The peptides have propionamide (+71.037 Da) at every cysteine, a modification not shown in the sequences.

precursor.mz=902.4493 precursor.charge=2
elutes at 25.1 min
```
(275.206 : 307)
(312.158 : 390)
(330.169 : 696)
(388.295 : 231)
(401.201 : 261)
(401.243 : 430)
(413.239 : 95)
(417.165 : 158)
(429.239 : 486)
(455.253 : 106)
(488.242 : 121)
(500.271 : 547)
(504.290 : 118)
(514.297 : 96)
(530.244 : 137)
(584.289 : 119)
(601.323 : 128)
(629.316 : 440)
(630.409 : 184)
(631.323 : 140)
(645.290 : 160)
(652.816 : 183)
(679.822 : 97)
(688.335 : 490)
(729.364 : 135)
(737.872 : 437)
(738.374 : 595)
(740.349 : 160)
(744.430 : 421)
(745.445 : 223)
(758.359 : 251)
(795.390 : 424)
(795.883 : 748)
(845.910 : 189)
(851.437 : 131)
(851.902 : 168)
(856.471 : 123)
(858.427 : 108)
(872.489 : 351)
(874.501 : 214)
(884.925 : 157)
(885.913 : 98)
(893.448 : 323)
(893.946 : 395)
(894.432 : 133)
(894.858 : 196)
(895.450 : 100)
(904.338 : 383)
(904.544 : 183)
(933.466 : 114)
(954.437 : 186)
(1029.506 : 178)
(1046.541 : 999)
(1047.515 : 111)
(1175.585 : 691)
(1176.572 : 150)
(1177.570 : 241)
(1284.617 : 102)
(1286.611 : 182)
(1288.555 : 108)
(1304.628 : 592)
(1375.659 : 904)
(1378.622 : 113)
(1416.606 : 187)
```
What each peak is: 275.206 [y2 +KK], 388.295 [y3 +L], 744.430 [y6 +NNQ], 872.489 [y7 +Q], 1046.541 [y8 +C], 1175.585 [y9 +E], 1304.628 [y10 +E], 652.816 [y10(2+)], 1375.659 [y11 +A], 688.335 [y11(2+)], 737.872 [y12(2+) +V], 795.390 [y13(2+) +D], 845.910 [y14(2+) +T], 330.169 [b3 +LTD], 429.239 [b4 +V], 500.271 [b5 +A], 629.316 [b6 +E], 758.359 [b7 +E], 1288.555 [b11], 1416.606 [b12 +Q], 1029.506 [y8-NH3], 1286.611 [y10-H2O], 679.822 [y11-NH3(2+)], 729.364 [y12-NH3(2+)], 312.158 [b3-H2O], 740.349 [b7-H2O], 401.243 [a4], 601.323 [a6], 893.448 [parent-H2O(2+)], 893.946 [parent-NH3(2+)], 738.374 [y12(2+) 13C]
Interpretation: LTDVAEECQNNQLKK, very strong, 99%
PTMs: only the fixed ones
Molecular formula: C74H126N22O28S
Calculated mass: 1802.8833 Da
Explained intensity: 68%
Backbone bonds with an ion: 12 of 14
Residues the ladder does not order: none

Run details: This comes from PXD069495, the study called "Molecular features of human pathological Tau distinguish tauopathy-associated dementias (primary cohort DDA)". Sample from Homo sapiens. Proteins were subjected to digestion with trypsin. Tandem mass spectra were obtained on timsTOF Pro.